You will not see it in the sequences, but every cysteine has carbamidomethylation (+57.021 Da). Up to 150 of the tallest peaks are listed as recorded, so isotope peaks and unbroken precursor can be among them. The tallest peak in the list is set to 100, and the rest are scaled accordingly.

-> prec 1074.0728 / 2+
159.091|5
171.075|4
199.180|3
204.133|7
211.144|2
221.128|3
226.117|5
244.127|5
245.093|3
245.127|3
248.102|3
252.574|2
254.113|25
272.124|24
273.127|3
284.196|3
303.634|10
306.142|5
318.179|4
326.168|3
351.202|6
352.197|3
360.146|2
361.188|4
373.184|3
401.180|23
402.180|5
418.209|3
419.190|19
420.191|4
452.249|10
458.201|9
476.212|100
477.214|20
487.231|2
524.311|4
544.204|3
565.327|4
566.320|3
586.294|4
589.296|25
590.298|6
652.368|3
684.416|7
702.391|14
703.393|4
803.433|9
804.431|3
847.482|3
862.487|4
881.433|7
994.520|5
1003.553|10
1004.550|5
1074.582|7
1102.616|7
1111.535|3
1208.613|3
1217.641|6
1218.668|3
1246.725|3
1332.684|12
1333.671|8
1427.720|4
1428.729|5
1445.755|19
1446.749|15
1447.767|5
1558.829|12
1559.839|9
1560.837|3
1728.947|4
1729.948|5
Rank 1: [Formyl]-AATFGLILDDVSLTHLTFGK (0.90)
PTMs: formylation on the N-terminus
Formula: C99H155N23O30
Calculated mass: 2146.1310 Da
Bond coverage: 16 of 19
Annotation: 171.075 b2; 204.133 y2; 244.127 a3; 254.113 b3-H2O; 272.124 b3; 273.127 b3 isotope; 284.196 internal GLI; 306.142 internal TFG; 318.179 internal FGL; 351.202 y3; 352.197 internal LTH; 401.180 b4-H2O; 402.180 b4-H2O isotope; 419.190 b4; 420.191 b4 isotope; 452.249 y4; 458.201 b5-H2O; 476.212 b5; 477.214 b5 isotope; 565.327 y5; 589.296 b6; 590.298 b6 isotope; 702.391 b7; 703.393 b7 isotope; 803.433 y7; 804.431 y7 isotope; 1003.553 y9; 1004.550 y9 isotope; 1102.616 y10; 1217.641 y11; 1332.684 y12; 1427.720 b14-H2O; 1428.729 y13-NH3; 1445.755 b14; 1446.749 b14 isotope; 1558.829 y14; 1559.839 y14 isotope; 1560.837 y14 2nd isotope; 1728.947 y16; 1729.948 y16 isotope

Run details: The study's record names Caenorhabditis elegans and Homo sapiens. Protease used: trypsin. Instrument: Q Exactive HF; fragmentation: HCD.